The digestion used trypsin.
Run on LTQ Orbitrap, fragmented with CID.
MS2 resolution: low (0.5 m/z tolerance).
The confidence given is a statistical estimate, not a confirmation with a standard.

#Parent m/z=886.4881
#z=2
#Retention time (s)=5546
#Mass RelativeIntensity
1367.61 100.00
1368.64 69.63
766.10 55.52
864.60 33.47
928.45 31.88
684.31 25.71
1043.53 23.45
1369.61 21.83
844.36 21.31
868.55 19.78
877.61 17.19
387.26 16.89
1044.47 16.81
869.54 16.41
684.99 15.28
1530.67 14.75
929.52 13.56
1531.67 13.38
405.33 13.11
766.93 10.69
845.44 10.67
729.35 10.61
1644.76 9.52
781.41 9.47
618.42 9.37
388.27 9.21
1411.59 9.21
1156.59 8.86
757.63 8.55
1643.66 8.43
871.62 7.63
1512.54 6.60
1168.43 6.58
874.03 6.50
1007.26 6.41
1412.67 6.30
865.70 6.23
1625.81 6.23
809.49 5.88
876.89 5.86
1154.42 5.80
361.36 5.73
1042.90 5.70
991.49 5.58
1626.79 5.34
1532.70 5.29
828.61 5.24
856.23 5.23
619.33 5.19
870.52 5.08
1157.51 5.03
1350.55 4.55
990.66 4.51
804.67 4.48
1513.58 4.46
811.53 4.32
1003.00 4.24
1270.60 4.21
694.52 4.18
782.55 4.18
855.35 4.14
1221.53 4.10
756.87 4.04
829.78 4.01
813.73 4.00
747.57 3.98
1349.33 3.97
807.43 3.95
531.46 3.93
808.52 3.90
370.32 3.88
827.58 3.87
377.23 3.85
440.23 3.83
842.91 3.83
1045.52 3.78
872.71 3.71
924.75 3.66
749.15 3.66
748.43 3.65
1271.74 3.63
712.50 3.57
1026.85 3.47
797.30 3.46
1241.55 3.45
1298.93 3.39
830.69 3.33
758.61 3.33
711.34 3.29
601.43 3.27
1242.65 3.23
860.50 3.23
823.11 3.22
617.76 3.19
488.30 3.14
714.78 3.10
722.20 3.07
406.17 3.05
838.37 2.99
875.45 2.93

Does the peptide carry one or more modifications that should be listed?
Nope.

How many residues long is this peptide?
Peptide length = 15 residues.

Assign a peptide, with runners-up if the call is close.
KLYPNIDFYSGITLK - 99%

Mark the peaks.
a(3) 377.23, b(3)-H2O 387.26, b(3) 405.33, b(3) isotope 406.17, y(6) 618.42, y(12)++ 684.31, b(6)-H2O 711.34, b(6) 729.35, y(13)++ 766.10, y(7) 781.41, y(7) isotope 782.55, b(7) 844.36, b(7) isotope 845.44, precursor-H2O++ 877.61, y(8) 928.45, y(8) isotope 929.52, b(8) 991.49, y(9) 1043.53, y(9) isotope 1044.47, y(10) 1156.59, y(10) isotope 1157.51, b(10) 1241.55, b(10) isotope 1242.65, y(12) 1367.61, y(12) isotope 1368.64, b(12) 1411.59, b(12) isotope 1412.67, y(13) 1530.67, y(13) isotope 1531.67, y(14) 1643.66, y(14) isotope 1644.76

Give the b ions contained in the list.
b3, b6, b7, b8, b10 and b12.